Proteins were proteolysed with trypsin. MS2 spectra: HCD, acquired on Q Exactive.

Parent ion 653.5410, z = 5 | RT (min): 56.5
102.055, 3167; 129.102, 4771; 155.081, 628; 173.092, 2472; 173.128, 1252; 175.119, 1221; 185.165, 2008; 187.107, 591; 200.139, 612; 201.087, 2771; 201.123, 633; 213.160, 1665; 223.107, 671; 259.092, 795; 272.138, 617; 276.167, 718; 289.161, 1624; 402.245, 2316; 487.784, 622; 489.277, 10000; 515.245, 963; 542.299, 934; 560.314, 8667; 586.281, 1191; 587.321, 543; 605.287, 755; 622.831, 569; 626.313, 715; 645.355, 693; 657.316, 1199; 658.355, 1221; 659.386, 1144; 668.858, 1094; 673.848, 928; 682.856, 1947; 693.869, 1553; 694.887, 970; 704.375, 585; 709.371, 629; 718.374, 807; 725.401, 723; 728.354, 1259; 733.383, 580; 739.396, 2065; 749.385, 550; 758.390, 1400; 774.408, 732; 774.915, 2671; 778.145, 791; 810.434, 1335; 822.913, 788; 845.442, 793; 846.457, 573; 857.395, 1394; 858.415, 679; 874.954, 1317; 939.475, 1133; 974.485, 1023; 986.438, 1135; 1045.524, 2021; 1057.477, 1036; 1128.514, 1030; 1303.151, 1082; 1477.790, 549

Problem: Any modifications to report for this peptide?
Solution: No, none to report.

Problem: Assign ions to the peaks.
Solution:
y1 175.119
y2 289.161
y3 402.245
y4 489.277
y5 560.314
y6 659.386
y7 774.408
y8 845.442
y9 974.485
y10 1045.524
y12++ 622.831
y13++ 658.355
y14++ 693.869
y15++ 758.390
y16++ 822.913
b2 213.160
b11++ 626.313
b12++ 682.856
b13 1477.790
b13++ 739.396
b14++ 774.915
b15++ 810.434
b16++ 874.954
b17++ 939.475
b25++ 1303.151
y2-NH3 272.138
y5-H2O 542.299
y15-H2O++ 749.385
b12-H2O++ 673.848
a2 185.165
internal AE-CO 173.092
internal SL-CO 173.128
internal KA 200.139
internal AE 201.087
internal SL 201.123
internal EE 259.092
imm E 102.055

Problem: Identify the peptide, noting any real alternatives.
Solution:
1. VLEELHKAEDSLLAAEEAAAKAEADVASLNR (confidence 99%)

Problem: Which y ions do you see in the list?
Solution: y1, y2, y3, y4, y5, y6, y7, y8, y9, y10, y12, y13, y14, y15 and y16.

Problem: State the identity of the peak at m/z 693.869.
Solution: m/z: 693.869 | Ion: y14++ | Description: the last 14 residues (AAAKAEADVASLNR), charge 2+

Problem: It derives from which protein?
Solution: Isoform 6 of Tropomyosin alpha-1 chain (TPM1, P09493-6), residues 60 to 90.

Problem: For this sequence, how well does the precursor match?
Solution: Error in ppm: +0.2 (calculated m/z 653.5409).